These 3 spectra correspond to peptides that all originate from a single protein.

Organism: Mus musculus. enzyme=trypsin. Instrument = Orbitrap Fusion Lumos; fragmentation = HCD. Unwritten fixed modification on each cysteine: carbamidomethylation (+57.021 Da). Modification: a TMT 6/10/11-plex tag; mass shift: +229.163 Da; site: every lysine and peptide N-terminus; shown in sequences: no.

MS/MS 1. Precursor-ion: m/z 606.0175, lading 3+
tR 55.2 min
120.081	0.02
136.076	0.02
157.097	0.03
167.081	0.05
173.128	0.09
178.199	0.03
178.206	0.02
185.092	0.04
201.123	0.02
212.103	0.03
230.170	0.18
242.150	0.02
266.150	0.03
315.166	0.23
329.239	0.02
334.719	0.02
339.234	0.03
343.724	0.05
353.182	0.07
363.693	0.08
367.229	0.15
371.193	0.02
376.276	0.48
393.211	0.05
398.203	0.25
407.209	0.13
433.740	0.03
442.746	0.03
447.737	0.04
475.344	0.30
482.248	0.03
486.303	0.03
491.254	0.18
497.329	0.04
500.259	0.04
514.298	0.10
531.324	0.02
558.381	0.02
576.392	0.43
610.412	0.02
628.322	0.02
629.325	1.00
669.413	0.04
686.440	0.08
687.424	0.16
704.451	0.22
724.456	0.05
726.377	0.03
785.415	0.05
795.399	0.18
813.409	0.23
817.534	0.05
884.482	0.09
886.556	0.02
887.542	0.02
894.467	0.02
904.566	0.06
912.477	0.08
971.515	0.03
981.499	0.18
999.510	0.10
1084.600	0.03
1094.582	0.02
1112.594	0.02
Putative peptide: HFDPSVSLQTVK
How sure: confident, 99%
Peak annotations:
imm. F	120.081
internal-PS-CO	157.097
internal-PS-H2O	167.081
internal-SL-CO	173.128
internal-PS	185.092
internal-SL	201.123
cleaved tag	230.170
internal-LQ	242.150
b3++	315.166
a1+	339.234
y4-H2O++	343.724
b4++	363.693
b1+	367.229
internal-PSVS	371.193
y1+	376.276
b5-H2O++	398.203
b5++	407.209
b6-H2O++	447.737
y2+	475.344
a2+	486.303
b7-H2O++	491.254
b7++	500.259
b2+	514.298
y3-H2O+	558.381
y3+	576.392
b3+	629.325
y4-H2O+	686.440
y4-NH3+	687.424
y4+	704.451
b4+	726.377
a5+	785.415
b5-H2O+	795.399
b5+	813.409
y5+	817.534
a6+	884.482
y6-H2O+	886.556
y6-NH3+	887.542
b6-H2O+	894.467
y6+	904.566
b6+	912.477
a7+	971.515
b7-H2O+	981.499
b7+	999.510
a8+	1084.600
b8-H2O+	1094.582
b8+	1112.594

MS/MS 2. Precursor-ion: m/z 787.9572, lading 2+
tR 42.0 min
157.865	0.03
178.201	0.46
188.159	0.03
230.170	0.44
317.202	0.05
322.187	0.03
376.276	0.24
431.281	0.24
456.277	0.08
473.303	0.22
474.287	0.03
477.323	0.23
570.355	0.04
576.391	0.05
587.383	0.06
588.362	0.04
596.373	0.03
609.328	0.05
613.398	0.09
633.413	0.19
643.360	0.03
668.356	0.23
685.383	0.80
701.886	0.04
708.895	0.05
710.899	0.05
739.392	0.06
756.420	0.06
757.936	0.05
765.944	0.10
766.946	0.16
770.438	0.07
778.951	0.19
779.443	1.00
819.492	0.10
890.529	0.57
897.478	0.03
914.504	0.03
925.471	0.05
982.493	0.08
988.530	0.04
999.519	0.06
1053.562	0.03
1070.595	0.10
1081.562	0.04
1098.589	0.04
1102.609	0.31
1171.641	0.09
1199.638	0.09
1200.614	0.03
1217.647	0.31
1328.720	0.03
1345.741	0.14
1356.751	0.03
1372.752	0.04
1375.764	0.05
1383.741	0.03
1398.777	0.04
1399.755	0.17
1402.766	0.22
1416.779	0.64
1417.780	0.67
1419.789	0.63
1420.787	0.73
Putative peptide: SRPDAWGVTK
How sure: confident, 99%
Peak annotations:
cleaved tag	230.170
b1+	317.202
y1+	376.276
b2-NH3+	456.277
b2+	473.303
y2+	477.323
b3+	570.355
y3+	576.391
y4+	633.413
b4-NH3+	668.356
b4+	685.383
b5-NH3+	739.392
b5+	756.420
p-H2O++	778.951
p-NH3++	779.443
y5+	819.492
y6+	890.529
b6-NH3+	925.471
b7-NH3+	982.493
y7-NH3+	988.530
b7+	999.519
a8+	1070.595
b8-NH3+	1081.562
b8+	1098.589
y8+	1102.609
a9+	1171.641
b9+	1199.638

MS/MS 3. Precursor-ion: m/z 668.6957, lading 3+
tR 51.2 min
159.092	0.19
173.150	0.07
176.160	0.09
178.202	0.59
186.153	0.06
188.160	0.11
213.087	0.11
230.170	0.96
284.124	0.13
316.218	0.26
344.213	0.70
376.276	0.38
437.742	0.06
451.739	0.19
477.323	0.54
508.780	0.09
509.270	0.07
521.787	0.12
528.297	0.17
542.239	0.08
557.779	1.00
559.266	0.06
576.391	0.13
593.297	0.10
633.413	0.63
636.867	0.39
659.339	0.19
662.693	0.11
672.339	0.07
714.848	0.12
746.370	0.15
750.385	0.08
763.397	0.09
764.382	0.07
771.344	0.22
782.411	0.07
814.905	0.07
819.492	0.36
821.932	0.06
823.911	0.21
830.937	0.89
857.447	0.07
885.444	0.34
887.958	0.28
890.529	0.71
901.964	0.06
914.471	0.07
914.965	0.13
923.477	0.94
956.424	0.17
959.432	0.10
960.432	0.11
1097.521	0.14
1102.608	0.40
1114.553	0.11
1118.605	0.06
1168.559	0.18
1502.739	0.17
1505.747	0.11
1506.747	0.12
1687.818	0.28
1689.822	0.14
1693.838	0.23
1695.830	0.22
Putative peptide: NPSMSRPDAWGVTK
How sure: confident, 99%
Peak annotations:
imm. W	159.092
internal-PD	213.087
cleaved tag	230.170
internal-PDA	284.124
a1+	316.218
b1+	344.213
y1+	376.276
b6++	451.739
y2+	477.323
b3+	528.297
b8++	557.779
internal-PSMSR	559.266
y3+	576.391
b9++	593.297
y4+	633.413
b4+	659.339
p-H2O+++	662.693
b11++	714.848
b5+	746.370
b12++	764.382
y12++	782.411
b13++	814.905
y5+	819.492
y13-H2O++	821.932
y13++	830.937
b6-NH3+	885.444
y6+	890.529
b8-NH3+	1097.521
y8+	1102.608
b8+	1114.553
b9-NH3+	1168.559

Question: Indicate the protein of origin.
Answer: Betaine--homocysteine S-methyltransferase 1 (Bhmt, O35490).

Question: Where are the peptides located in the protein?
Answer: HFDPSVSLQTVK (218-229), NPSMSRPDAWGVTK (364-377), SRPDAWGVTK (368-377).

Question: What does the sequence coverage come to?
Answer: Sequence coverage: 26/407 residues, 6%.